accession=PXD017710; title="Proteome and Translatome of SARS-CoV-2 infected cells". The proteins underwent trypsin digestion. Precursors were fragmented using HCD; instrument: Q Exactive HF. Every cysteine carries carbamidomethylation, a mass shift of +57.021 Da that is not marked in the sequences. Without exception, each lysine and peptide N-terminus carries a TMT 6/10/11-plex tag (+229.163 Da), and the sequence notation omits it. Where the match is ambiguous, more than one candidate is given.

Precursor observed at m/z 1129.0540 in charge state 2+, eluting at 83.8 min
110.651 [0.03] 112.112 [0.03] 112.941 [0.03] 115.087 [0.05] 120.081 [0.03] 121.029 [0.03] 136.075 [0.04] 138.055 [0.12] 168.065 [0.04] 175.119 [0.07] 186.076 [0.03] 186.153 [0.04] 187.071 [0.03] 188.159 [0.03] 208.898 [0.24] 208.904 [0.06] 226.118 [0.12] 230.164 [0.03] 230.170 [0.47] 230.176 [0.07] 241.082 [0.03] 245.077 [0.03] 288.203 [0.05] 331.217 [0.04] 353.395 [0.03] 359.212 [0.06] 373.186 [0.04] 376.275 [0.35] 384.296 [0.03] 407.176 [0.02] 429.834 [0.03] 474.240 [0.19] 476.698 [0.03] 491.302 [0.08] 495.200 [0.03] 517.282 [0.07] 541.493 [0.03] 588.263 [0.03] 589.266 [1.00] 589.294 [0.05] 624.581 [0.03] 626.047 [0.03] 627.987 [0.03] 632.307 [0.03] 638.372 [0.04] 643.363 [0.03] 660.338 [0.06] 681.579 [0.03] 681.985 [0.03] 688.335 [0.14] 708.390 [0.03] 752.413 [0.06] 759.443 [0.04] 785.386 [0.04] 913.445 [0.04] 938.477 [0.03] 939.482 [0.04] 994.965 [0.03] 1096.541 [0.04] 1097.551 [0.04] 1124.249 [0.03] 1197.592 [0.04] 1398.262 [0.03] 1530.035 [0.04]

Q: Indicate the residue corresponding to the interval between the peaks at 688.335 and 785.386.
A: It works out to 97.051, which fits proline (P) (residue mass 97.053).

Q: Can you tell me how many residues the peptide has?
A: Number of residues: 16.

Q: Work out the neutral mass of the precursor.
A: A neutral mass of 2256.093 Da follows from (m/z − 1.00728) × 2.

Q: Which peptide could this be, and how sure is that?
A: EDDVPQFTSAGENFDK
Estimated confidence: high, 99%

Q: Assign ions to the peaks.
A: 376.275 = y1 | 491.302 = y2 | 638.372 = y3 | 752.413 = y4 | 938.477 = y6 | 1096.541 = y8 | 1197.592 = y9 | 359.212 = b1 | 474.240 = b2 | 589.266 = b3 | 688.335 = b4 | 785.386 = b5 | 913.445 = b6 | 331.217 = a1 | 660.338 = a4 | 187.071 = GE internal | 226.118 = PQ internal | 373.186 = PQF internal | 632.307 = PQFTSA internal | 120.081 = F immonium | 230.170 = intact tag | 1097.551 = y8 M+1